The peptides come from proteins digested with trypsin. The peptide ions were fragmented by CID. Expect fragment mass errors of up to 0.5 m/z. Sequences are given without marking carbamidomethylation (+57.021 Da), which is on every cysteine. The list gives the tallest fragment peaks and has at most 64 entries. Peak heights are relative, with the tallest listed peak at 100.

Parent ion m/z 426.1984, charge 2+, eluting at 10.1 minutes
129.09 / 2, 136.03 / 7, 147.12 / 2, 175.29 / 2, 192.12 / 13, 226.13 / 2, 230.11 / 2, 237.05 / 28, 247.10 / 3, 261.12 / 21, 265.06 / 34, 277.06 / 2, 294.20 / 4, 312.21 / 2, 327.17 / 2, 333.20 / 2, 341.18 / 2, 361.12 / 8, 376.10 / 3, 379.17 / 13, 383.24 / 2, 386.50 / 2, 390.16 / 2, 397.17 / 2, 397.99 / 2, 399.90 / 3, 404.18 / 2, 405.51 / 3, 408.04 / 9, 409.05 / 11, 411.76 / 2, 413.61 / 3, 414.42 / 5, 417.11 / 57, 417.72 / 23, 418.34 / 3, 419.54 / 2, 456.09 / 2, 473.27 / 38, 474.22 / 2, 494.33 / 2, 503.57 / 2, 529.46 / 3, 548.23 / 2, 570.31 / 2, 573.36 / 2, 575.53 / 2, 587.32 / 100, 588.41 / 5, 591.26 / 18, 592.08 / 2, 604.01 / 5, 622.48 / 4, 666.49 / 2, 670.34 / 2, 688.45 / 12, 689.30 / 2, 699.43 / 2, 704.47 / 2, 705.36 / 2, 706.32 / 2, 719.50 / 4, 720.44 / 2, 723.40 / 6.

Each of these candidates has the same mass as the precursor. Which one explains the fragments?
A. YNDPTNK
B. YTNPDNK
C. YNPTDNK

Option B: YTNPDNK. How many b and y ions match? 6 for A, 12 for B and 6 for C.

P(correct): 0.99
Marked peaks:
129.09  y1-H2O
237.05  a2 or y4^2
247.10  b2-H2O
261.12  y2
265.06  b2
294.20  y5^2
361.12  b3-H2O
376.10  y3
379.17  b3
417.11  prec-H2O^2
473.27  y4
474.22  y4+i
587.32  y5
588.41  y5+i
591.26  b5
592.08  b5+i
688.45  y6
689.30  y6+i
705.36  b6